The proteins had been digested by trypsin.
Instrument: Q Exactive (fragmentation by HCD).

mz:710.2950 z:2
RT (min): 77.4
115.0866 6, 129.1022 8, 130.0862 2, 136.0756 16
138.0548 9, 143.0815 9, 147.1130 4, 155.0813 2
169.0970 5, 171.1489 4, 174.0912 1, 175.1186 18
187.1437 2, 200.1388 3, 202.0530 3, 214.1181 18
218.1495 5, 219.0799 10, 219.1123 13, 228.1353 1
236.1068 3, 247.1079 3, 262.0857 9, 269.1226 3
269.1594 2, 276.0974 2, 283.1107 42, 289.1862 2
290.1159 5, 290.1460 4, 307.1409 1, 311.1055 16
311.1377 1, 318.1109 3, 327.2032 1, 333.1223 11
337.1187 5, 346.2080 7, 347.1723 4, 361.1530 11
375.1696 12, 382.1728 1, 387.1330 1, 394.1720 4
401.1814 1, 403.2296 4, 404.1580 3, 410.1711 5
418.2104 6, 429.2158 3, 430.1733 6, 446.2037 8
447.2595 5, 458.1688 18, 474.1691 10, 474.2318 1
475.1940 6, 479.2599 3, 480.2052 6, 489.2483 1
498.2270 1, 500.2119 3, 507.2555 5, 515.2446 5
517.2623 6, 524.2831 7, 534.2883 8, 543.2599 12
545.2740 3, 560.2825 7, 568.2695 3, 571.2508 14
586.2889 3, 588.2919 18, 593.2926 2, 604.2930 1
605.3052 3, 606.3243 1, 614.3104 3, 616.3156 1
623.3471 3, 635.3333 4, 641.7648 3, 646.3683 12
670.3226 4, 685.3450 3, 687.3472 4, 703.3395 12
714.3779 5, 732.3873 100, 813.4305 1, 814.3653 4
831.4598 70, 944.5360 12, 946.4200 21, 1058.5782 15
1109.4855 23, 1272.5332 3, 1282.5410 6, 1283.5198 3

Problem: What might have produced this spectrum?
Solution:
- M[Oxidation]YYDQDANLDR 99%

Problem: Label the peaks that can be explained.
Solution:
imm(Y): 136.08
y1: 175.12
b2-CH4SO: 247.11
a2: 283.11
y2: 290.15
b2: 311.11
y3: 403.23
b3-CH4SO: 410.17
b3: 474.17
y6: 703.34
y7-NH3: 814.37
y8: 946.42
y9: 1109.49